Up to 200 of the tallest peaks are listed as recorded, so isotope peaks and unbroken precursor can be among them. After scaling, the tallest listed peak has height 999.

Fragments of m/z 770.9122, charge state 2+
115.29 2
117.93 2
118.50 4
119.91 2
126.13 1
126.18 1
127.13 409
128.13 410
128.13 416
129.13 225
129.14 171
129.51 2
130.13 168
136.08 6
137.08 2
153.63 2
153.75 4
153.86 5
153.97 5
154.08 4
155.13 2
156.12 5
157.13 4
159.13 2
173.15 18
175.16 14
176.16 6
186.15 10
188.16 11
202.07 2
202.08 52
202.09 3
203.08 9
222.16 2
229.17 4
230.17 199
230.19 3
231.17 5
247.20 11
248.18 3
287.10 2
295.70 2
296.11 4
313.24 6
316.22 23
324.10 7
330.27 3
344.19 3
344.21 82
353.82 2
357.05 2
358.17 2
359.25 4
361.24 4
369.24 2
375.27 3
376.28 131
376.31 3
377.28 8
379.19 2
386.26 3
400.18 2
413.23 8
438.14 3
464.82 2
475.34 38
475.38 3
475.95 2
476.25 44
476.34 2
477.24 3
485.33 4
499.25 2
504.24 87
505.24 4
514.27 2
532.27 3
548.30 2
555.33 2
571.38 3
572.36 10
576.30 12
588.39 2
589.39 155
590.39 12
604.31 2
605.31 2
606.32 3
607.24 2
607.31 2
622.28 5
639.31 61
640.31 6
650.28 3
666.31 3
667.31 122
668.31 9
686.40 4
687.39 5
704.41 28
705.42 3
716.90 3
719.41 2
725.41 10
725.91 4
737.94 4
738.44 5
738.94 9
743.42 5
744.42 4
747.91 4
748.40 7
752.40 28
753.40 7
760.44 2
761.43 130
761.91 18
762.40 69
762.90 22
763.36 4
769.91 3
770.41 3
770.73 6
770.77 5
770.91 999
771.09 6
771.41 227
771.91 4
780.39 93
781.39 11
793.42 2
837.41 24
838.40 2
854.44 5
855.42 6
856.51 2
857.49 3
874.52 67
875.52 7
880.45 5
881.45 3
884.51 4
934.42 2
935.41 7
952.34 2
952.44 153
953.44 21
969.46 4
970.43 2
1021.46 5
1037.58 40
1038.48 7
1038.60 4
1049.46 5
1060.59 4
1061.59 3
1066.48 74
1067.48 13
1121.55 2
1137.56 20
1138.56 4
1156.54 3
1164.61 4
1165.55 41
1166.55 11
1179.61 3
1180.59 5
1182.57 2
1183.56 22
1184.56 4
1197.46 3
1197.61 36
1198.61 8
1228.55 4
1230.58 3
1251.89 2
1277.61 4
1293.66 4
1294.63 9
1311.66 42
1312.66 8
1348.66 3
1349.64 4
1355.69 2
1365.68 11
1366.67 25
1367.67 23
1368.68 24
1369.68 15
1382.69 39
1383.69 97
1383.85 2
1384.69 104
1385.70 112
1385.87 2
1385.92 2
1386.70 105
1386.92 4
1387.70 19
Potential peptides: {"[TMT6plex]-NC[Carbamidomethyl]YIGDNVK[TMT6plex]": "99%"}
Formula: C61[13C]8H111N15[15N]2O20S | Calculated mass: 1539.8121 Da | Mass error: -1.5 ppm | Intensity explained: 81% | Bond coverage: 8 of 8 | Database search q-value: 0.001
Matched peaks: 126.13 = reporter; 127.13 = reporter; 128.13 = reporter; 128.13 = reporter; 129.13 = reporter; 129.14 = reporter; 130.13 = reporter; 136.08 = Y immonium; 137.08 = Y immonium 13C; 230.17 = tag ion; 231.17 = tag ion 13C; 287.10 = internal GDN; 296.11 = internal C[Carbamidomethyl]Y-CO; 316.22 = a1; 324.10 = internal C[Carbamidomethyl]Y; 344.21 = b1; 359.25 = y1-NH3; 376.28 = y1; 377.28 = y1 13C; 400.18 = internal IGDN; 475.34 = y2; 476.25 = a2; 504.24 = b2; 505.24 = b2 13C; 571.38 = y3-H2O; 572.36 = y3-NH3; 589.39 = y3; 590.39 = y3 13C; 639.31 = a3; 640.31 = a3 13C; 650.28 = b3-NH3; 667.31 = b3; 668.31 = b3 13C; 686.40 = y4-H2O; 687.39 = y4-NH3; 704.41 = y4; 705.42 = y4 13C; 743.42 = y5-H2O; 752.40 = a4; 753.40 = a4 13C; 761.43 = y5; 761.91 = precursor-H2O^2; 762.40 = precursor-NH3^2; 762.90 = precursor-NH3^2 13C; 763.36 = b4-NH3; 770.91 = precursor^2; 771.41 = precursor^2 13C; 771.91 = precursor^2 13C2; 780.39 = b4; 781.39 = b4 13C; 837.41 = b5; 856.51 = y6-H2O; 857.49 = y6-NH3; 874.52 = y6; 875.52 = y6 13C; 934.42 = b6-H2O; 935.41 = b6-NH3; 952.44 = b6; 953.44 = b6 13C; 1037.58 = y7; 1038.48 = a7; 1049.46 = b7-NH3; 1066.48 = b7; 1067.48 = b7 13C; 1137.56 = a8; 1138.56 = a8 13C; 1165.55 = b8; 1166.55 = b8 13C; 1179.61 = y8-H2O; 1180.59 = y8-NH3; 1197.61 = y8; 1198.61 = y8 13C

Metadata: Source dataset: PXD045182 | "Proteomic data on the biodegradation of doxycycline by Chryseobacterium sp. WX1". The sample was taken from Chryseobacterium sp. P567. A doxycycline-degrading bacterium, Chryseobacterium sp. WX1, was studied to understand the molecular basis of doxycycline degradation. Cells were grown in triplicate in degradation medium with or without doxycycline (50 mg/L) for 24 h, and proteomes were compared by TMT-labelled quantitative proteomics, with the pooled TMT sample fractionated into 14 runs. Sample details: strain: WX1; material: cells; time: 24 h; medium: doxycycline degradation medium. Digested with trypsin. The peptide ions were fragmented by HCD; the mass spectrometer was Orbitrap Exploris 480.